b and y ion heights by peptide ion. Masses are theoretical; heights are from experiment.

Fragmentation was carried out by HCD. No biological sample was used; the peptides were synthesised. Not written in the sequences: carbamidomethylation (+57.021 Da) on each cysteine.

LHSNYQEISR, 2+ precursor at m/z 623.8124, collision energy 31
175.119 4 y1+
251.150 64 b2+
262.151 3 y2+
338.182 7 b3+
375.235 5 y3+
452.225 1 b4+
504.278 3 y4+
567.270 51 y9++
632.336 6 y5+
743.347 1 b6+
795.400 8 y6+
872.390 2 b7+
909.442 21 y7+
985.474 1 b8+
996.474 100 y8+
1133.533 2 y9+

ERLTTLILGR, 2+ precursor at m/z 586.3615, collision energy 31
175.119 22 y1+
232.140 4 y2+
286.151 14 b2+
345.224 11 y3+
399.235 2 b3+
458.309 9 y4+
521.840 100 y9++
571.393 9 y5+
672.440 15 y6+
714.414 11 b6+
773.488 22 y7+
827.499 27 b7+
886.572 38 y8+
940.583 12 b8+
997.604 16 b9+

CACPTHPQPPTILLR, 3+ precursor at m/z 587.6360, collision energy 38
175.119 74 y1+
232.075 38 b2+
356.739 8 y6++
392.106 22 b3+
401.287 4 y3+
405.266 16 y7++
615.419 4 y5+
685.401 5 y12++
712.472 28 y6+
809.524 86 y7+
937.583 6 y8+
1034.636 100 y9+

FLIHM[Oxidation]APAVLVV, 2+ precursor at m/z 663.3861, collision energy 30
118.086 2 y1+
217.155 38 y2+
261.160 2 b2+
330.239 3 y3+
365.191 1 b6++
413.718 7 b7++
429.307 1 y4+
449.236 29 b8++
498.770 44 b9++
511.303 4 b4+
533.310 1 y10++
555.312 11 b10++
597.397 1 y6+
604.847 1 b11++
658.338 8 b5+
729.375 24 b6+
826.428 1 b7+
897.465 40 b8+
996.534 100 b9+
1065.613 1 y10+
1109.618 61 b10+
1208.686 2 b11+

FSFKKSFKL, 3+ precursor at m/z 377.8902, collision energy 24
132.102 4 y1+
235.108 7 b2+
247.652 1 y4++
260.197 3 y2+
311.700 1 y5++
319.687 1 b5++
363.203 2 b6++
375.747 5 y6++
407.265 2 y3+
449.281 26 y7++
492.797 100 y8++
494.297 6 y4+
500.784 8 b8++
622.392 6 y5+
638.366 1 b5+
725.398 1 b6+
750.487 5 y6+
872.466 1 b7+

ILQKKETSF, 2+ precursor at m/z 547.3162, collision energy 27
166.086 16 y1+
227.175 47 b2+
253.118 23 y2+
354.166 4 y3+
355.234 12 b3+
421.261 7 b7++
434.232 43 y7++
464.777 21 b8++
490.774 100 y8++
611.304 22 y5+
611.424 4 b5+
739.398 46 y6+
841.514 14 b7+
867.457 85 y7+
928.546 6 b8+
980.541 17 y8+

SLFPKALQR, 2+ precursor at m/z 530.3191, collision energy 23
175.119 4 y1+
201.123 27 b2+
348.192 24 b3+
356.727 67 y6++
416.262 3 y3+
430.261 100 y7++
445.245 2 b4+
486.803 3 y8++
487.299 9 y4+
615.394 6 y5+
644.377 2 b6+
712.446 93 y6+
859.515 15 y7+
885.519 2 b8+

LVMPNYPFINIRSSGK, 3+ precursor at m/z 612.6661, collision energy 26
213.160 40 b2+
344.200 4 b3+
378.198 1 y4+
559.819 12 y10++
641.351 9 y11++
647.383 1 y6+
698.373 8 y12++
746.899 100 y13++
761.426 4 y7+
812.419 52 y14++
861.953 5 y15++
874.510 1 y8+
1021.579 1 y9+
1118.632 16 y10+
1281.695 2 y11+

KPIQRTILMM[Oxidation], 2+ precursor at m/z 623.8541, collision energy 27
166.053 64 y1+
226.155 12 b2+
297.094 35 y2+
339.239 7 b3+
410.178 13 y3+
419.269 4 b7++
467.298 4 b4+
475.811 20 b8++
541.331 6 b9++
559.807 47 y9++
780.411 11 y6+
837.531 19 b7+
908.469 28 y7+
950.615 24 b8+
1021.553 35 y8+
1118.606 100 y9+